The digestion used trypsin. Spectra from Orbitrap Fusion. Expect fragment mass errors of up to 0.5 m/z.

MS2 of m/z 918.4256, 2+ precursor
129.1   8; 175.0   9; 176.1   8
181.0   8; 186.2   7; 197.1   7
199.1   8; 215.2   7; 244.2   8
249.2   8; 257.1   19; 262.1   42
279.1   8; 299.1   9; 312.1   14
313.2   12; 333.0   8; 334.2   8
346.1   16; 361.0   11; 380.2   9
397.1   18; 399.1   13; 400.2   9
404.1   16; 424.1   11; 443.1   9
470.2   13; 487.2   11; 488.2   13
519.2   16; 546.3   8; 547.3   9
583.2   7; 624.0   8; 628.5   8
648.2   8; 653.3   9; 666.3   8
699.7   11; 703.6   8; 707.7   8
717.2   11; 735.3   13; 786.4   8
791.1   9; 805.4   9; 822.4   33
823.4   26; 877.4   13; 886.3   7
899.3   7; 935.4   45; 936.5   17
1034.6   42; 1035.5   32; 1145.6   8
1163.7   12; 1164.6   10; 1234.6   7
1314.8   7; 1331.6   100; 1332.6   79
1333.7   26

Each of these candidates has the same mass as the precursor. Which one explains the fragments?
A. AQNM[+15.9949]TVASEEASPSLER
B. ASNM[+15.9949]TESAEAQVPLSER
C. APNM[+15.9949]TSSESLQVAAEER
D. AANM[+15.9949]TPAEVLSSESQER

Answer: D
Counting the matched b and y ions gives 2 for A, 3 for B, 5 for C and 14 for D.

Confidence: 0.99
Fragment assignments: 175.0 = y1; 257.1 = b3; 404.1 = b4; 487.2 = b5-H2O; 488.2 = b5-NH3; 519.2 = y4; 648.2 = y5; 666.3 = y12²⁺; 735.3 = y6; 805.4 = y7-NH3; 822.4 = y7; 935.4 = y8; 936.5 = y8+i; 1034.6 = y9; 1035.5 = y9+i; 1145.6 = y10-H2O; 1163.7 = y10; 1164.6 = y10+i; 1234.6 = y11; 1331.6 = y12; 1332.6 = y12+i